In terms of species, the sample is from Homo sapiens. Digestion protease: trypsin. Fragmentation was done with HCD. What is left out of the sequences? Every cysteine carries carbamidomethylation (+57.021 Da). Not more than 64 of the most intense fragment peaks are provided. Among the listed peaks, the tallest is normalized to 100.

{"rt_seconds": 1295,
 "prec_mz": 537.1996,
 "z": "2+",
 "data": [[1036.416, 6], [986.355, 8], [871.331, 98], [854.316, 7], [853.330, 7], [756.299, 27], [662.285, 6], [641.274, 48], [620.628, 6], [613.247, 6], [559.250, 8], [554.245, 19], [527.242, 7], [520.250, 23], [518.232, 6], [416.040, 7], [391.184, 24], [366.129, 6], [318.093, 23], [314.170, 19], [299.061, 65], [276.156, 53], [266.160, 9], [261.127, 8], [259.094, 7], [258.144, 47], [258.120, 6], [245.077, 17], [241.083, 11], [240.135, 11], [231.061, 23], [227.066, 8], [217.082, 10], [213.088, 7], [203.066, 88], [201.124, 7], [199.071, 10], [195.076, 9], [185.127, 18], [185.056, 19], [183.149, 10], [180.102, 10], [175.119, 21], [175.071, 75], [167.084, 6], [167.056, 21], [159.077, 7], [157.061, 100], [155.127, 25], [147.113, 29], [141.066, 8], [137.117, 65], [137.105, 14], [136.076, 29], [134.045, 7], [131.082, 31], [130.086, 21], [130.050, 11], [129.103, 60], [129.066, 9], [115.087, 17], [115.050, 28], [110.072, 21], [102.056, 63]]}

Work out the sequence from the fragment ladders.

From precursor m/z 537.1996 and charge 2+, the neutral mass comes to 1072.385 Da.

y ladder from the C-terminus, baseline water + proton = 19.018:
y1 147.113: +128.095 = K
y2 276.156: +129.043 = E
y3 391.184: +115.028 = D
y4 554.245: +163.061 = Y
y5 641.274: +87.029 = S
y6 756.299: +115.025 = a gap consistent with D
y7 871.331: +115.032 = D
y8 986.355: +115.024 = D
MH+ - last y ion: 87.04 = S

From the N-terminus, the b series, with one proton (1.007) as its origin:
b2 203.066: +202.059 = a gap, perhaps A + M, or D + S
b3 318.093: +115.027 = D

These singly charged ions give only part of the sequence: SDD[115.025]SYDEK.

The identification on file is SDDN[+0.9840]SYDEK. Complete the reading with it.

Gap 115.025 -> N[+0.9840] (115.027)
Total: 1072.383 Da calculated, 1072.385 Da from the precursor.

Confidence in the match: 0.99
Annotated peaks: 102.056: imm. E, 129.103: y1-18, 130.086: y1-17, 136.076: imm. Y, 147.113: y1, 175.071: a2, 185.056: b2-18, 203.066: b2, 217.082: int(DE-28), 227.066: int(DE-18), 231.061: int(DD), 245.077: int(DE), 258.144: y2-18, 276.156: y2, 318.093: b3, 366.129: int(N[+0.9840]SY), 391.184: y3, 554.245: y4, 641.274: y5, 756.299: y6, 853.330: y7-18, 854.316: y7-17, 871.331: y7, 986.355: y8